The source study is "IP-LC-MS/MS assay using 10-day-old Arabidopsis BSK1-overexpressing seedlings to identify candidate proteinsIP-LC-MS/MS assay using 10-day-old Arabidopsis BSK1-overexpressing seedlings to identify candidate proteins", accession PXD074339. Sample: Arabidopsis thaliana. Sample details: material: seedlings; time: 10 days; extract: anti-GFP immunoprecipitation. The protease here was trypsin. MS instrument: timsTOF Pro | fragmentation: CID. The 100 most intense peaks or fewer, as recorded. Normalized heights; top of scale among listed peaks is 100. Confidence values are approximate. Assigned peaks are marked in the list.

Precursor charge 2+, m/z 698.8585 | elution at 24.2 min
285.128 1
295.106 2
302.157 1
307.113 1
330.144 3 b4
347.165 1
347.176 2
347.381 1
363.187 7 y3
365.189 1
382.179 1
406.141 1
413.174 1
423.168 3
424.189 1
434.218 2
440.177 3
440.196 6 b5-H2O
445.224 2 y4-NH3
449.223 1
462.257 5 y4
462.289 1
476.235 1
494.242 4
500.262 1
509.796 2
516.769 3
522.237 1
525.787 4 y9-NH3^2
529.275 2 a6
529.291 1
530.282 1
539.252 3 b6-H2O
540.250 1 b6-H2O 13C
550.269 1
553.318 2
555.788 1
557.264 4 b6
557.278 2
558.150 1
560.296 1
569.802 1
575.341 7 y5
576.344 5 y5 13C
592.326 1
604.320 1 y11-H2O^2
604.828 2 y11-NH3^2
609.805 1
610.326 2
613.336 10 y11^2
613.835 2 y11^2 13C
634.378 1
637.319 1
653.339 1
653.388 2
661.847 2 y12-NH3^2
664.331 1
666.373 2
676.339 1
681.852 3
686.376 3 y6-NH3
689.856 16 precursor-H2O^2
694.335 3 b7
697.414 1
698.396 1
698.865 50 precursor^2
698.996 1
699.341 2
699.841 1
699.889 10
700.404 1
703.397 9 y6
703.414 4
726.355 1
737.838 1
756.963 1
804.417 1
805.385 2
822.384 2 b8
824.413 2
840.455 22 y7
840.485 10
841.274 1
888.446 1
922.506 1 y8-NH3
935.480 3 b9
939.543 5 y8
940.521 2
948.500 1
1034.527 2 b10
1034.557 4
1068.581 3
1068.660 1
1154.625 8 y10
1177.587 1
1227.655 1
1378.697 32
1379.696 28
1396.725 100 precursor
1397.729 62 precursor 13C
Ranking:
  GNASQVHQLVGMR	0.99
Elemental formula: C57H97N21O18S
Share of listed intensity explained: 66%
Cleavages seen: 9 of 12
From protein: DNA-directed RNA polymerase subunit beta'' (rpoC2, P56764)
Protein positions: 138-150
Species: Arabidopsis thaliana